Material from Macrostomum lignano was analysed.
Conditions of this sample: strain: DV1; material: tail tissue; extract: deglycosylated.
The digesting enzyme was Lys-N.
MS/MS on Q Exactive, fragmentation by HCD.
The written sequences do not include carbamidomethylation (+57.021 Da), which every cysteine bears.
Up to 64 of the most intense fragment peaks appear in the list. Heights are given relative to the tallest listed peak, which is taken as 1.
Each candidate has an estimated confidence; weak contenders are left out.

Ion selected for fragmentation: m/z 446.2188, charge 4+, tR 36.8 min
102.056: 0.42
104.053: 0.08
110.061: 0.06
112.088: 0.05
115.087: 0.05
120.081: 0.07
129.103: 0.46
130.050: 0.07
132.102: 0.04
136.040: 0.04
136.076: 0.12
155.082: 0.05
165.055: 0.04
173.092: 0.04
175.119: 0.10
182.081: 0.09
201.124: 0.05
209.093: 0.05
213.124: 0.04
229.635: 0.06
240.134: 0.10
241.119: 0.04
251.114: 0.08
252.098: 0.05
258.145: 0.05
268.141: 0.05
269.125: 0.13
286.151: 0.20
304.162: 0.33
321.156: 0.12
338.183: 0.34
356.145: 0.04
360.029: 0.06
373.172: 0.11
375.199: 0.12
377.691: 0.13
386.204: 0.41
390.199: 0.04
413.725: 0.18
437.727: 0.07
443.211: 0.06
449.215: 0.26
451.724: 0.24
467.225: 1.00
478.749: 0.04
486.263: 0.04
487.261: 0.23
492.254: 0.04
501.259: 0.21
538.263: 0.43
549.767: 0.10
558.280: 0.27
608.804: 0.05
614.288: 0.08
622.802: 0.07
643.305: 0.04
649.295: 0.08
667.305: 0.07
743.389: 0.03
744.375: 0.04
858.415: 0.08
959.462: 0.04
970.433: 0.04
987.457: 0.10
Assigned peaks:
  467.225 y3
  538.263 y4
  102.056 imm E
  386.204 b6^2
  338.183 y2
  558.280 b9^2
  449.215 y3-H2O
  451.724 b7^2
  501.259 b8^2
  286.151 int. ER
  377.691 b6-NH3^2
  321.156 y2-NH3
  136.076 imm Y
  373.172 b3
  549.767 b9-NH3^2
  240.134 b2-H2O
  182.081 y1
  614.288 b10-NH3^2
  649.295 y5-H2O
  104.053 imm M
  622.802 b10^2
  667.305 y5
  443.211 b7-NH3^2
  112.088 imm R-NH3
  268.141 int. ER-H2O
  258.145 b2
  492.254 b8-H2O^2
  241.119 b2-NH3
  356.145 b3-NH3
Top hit: KEDIERMVNEAERY (confident, 99%)
Theoretical neutral mass: 1780.8414 Da
Mass error: +2.6 ppm
Intensity explained: 64%
Order taken from the database: K1-E2, I4-R6